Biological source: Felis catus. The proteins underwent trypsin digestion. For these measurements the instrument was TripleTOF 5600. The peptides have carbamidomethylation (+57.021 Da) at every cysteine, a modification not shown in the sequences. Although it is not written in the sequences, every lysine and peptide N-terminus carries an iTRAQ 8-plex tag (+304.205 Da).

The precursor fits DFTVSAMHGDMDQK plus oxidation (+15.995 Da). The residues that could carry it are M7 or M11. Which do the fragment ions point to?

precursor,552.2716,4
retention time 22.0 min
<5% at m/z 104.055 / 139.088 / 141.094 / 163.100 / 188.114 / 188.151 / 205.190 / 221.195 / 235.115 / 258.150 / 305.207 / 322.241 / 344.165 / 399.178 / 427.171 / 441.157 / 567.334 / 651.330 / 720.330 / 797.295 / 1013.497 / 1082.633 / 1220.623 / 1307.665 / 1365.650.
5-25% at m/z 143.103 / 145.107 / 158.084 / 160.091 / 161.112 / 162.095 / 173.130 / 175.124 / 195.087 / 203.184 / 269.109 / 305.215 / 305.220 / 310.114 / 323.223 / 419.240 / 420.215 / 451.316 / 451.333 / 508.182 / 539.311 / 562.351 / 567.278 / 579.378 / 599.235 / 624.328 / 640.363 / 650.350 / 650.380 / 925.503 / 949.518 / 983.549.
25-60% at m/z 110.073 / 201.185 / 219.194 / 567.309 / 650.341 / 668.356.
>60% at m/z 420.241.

There is a fit between y6 at 1013.497 and b10 at 1365.650 and M11, and none between y6 at 1013.497 and b10 at 1365.650 and M7. So it is M11: DFTVSAMHGDM(ox)DQK.

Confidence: probable, 95%
Fragment assignments: 451.32 = y1, 579.38 = y2, 1013.50 = y6, 720.33 = y10 2+, 420.24 = b1, 567.31 = b2, 668.36 = b3, 925.50 = b6, 1365.65 = b10, 562.35 = y2-NH3, 650.34 = b3-H2O, 539.31 = a2, 640.36 = a3, 195.09 = internal HG, 269.11 = internal MH, 310.11 = internal HGD, 441.16 = internal MHGD, 104.06 = immonium M, 110.07 = immonium H, 305.22 = tag ion